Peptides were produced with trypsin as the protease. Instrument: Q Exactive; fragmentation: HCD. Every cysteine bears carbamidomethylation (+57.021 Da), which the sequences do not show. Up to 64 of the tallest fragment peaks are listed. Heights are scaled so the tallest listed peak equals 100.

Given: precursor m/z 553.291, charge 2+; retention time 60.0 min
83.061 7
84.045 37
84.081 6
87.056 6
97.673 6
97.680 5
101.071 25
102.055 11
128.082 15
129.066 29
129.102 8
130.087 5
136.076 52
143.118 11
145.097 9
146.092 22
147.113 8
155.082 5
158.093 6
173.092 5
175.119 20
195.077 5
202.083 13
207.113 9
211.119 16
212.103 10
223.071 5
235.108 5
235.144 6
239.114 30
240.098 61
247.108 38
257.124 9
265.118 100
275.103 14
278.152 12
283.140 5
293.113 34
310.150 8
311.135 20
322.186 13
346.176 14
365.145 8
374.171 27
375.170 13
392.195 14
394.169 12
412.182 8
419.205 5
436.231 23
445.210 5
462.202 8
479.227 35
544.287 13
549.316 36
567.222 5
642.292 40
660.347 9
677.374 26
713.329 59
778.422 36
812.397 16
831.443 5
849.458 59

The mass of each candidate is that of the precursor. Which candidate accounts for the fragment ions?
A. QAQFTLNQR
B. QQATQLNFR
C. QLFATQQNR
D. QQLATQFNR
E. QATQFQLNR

Candidate B.

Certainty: almost certain
Ion assignments: b2-NH3+ = 240.098, y7+ = 849.458, imm. Q-NH3 = 84.045, y6+ = 778.422, y4+ = 549.316, b2-H2O+ = 239.114, y5+ = 677.374, a1+ = 101.071, y3+ = 436.231, y1+ = 175.119, b3-NH3+ = 311.135, y2+ = 322.186, precursor-H2O++ = 544.287, b2+ = 257.124, y5-NH3+ = 660.347, b3-H2O+ = 310.150, b4-NH3+ = 412.182, y1-NH3+ = 158.093, imm. N = 87.056, y3-NH3+ = 419.205, y7-H2O+ = 831.443
Probably mixed in: EYVAYSNMK, charge 2, m/z 552.76; its peaks: y1+ = 147.113, y2+ = 278.152, b2+ = 293.113, y3+ = 392.195, y4+ = 479.227, y5+ = 642.292, y6+ = 713.329, y7+ = 812.397